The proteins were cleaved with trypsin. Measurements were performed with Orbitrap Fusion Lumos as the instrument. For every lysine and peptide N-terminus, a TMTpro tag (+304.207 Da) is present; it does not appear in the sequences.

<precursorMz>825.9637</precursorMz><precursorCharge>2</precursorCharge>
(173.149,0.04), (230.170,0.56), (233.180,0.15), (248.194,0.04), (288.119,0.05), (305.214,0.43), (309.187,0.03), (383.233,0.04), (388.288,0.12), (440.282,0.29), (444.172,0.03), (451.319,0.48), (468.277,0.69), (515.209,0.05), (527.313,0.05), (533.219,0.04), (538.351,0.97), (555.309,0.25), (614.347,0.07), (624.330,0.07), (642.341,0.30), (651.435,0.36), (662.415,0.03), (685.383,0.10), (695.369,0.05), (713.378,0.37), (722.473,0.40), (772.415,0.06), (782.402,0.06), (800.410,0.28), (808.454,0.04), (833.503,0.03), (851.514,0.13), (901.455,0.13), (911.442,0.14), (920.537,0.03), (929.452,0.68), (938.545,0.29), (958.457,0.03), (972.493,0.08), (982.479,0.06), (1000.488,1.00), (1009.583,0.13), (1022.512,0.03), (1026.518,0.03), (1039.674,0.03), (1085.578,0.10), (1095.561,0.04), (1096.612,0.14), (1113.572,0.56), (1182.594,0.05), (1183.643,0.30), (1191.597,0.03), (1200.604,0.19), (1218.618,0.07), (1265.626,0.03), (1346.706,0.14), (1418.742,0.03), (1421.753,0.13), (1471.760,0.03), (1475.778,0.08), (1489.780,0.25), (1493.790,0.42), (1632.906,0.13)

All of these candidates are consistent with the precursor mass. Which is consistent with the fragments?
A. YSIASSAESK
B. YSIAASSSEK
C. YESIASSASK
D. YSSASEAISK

D, which is YSSASEAISK. b and y ions matched in the spectrum: 8 for A, 6 for B, 6 for C and 18 for D.

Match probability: 99%
Fragment assignments:
- y1 +K, 451.319
- y2 +S, 538.351
- y3 +I, 651.435
- y4 +A, 722.473
- y5 +E, 851.514
- y6 +S, 938.545
- y7 +A, 1009.583
- y8 +S, 1096.612
- y9 +S, 1183.643
- b1 +Y, 468.277
- b2 +S, 555.309
- b3 +S, 642.341
- b4 +A, 713.378
- b5 +S, 800.410
- b6 +E, 929.452
- b7 +A, 1000.488
- b8 +I, 1113.572
- b9 +S, 1200.604
- y5-H2O, 833.503
- y6-H2O, 920.537
- b3-H2O, 624.330
- b4-H2O, 695.369
- b5-H2O, 782.402
- b6-H2O, 911.442
- b7-H2O, 982.479
- b8-H2O, 1095.561
- b9-H2O, 1182.594
- a1, 440.282
- a2, 527.313
- a3, 614.347
- a4, 685.383
- a5, 772.415
- a6, 901.455
- a7, 972.493
- a8, 1085.578
- int. ASE, 288.119
- intact tag, 305.214